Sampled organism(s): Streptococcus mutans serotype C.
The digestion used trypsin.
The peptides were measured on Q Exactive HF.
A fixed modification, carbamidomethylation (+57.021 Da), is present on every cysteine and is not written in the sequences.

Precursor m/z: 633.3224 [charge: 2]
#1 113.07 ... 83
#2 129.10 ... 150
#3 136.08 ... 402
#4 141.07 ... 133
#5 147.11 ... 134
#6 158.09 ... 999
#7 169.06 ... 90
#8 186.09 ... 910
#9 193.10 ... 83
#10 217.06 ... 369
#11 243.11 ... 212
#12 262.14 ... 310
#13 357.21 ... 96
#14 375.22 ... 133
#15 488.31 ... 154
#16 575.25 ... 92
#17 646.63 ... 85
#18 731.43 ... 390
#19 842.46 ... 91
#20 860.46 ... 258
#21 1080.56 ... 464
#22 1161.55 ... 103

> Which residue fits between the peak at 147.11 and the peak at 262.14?
Here the gap is 115.03, a match for aspartate (D) with its residue mass of 115.03.

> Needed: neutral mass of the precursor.
M = (m/z − 1.00728) × 2 = 1264.630 Da.

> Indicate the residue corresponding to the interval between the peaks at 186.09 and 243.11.
The match is glycine (G): gap 57.02, residue mass 57.02.

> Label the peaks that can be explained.
y(1) +K 147.11, y(2) +D 262.14, y(3) +I 375.22, y(4) +I 488.31, y(7) +GSV 731.43, y(8) +E 860.46, y(10) +GY 1080.56, b(2) +NA 186.09, b(3) +G 243.11, y(1)-18 129.10, y(3)-18 357.21, y(8)-18 842.46, b(2)-17 169.06, a(2) 158.09, immonium Y 136.08

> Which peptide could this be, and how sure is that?
  NAGYEGSVIIDK | very high, 99%

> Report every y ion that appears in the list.
y1, y2, y3, y4, y7, y8 and y10.

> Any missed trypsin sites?
None.

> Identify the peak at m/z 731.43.
m/z 731.43 represents y(7), namely the last 7 residues (GSVIIDK), charge 1+.

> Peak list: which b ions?
b2 and b3.